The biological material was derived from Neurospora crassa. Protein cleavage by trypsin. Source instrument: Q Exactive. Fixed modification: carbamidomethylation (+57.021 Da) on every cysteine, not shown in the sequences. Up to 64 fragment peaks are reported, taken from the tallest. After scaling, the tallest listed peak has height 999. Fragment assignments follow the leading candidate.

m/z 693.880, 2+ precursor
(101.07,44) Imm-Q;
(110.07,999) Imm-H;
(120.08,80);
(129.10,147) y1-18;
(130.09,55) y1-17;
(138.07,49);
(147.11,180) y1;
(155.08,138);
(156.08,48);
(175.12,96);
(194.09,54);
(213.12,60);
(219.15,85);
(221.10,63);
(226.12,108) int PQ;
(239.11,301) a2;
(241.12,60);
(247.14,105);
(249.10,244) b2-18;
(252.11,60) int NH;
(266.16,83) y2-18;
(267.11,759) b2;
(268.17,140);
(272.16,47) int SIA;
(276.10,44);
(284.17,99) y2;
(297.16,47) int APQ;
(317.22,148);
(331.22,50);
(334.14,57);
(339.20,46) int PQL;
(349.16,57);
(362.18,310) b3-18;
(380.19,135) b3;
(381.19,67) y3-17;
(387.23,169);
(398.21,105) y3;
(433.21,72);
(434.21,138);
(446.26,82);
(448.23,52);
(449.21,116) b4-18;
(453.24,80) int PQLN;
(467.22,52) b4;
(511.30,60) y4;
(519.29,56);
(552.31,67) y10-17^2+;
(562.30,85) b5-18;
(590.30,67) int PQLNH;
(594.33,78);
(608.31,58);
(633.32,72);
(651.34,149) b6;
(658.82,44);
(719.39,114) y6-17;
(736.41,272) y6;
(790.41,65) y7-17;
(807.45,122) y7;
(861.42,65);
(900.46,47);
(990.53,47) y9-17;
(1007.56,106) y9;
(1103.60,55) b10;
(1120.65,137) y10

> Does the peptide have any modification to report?
No, none to report.

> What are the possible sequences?
1. HELSIAPQLNHK, 99%

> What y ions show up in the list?
y1, y2, y3, y4, y6, y7, y9 and y10.